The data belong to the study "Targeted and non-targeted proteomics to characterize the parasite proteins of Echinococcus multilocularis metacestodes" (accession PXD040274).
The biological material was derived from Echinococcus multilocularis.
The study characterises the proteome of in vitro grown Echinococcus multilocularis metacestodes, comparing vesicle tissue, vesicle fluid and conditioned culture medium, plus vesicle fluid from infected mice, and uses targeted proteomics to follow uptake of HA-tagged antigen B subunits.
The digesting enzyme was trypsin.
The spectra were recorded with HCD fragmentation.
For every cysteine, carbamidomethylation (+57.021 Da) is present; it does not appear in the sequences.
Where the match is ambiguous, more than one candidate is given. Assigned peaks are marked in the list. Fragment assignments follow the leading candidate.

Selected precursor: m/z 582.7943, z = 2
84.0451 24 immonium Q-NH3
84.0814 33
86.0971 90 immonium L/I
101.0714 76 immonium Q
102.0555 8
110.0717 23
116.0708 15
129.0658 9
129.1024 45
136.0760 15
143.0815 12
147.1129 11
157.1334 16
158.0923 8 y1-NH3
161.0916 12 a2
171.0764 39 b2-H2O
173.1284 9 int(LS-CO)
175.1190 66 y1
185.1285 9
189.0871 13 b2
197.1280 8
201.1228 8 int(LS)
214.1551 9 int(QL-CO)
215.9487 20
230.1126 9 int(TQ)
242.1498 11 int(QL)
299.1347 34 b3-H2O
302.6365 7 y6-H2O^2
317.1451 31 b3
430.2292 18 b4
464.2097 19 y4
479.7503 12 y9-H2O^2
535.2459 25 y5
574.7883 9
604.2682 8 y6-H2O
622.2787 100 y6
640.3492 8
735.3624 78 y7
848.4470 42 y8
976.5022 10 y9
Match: STQLLSASSDR (0.99)
Precursor mass error: -3.6 ppm; Share of listed intensity explained: 76%; Bond coverage: 7 of 10; Source protein: Nicalin (EmuJ_000825400, A0A068YE75); Protein positions: 480-490; Observed mass: 1163.574 Da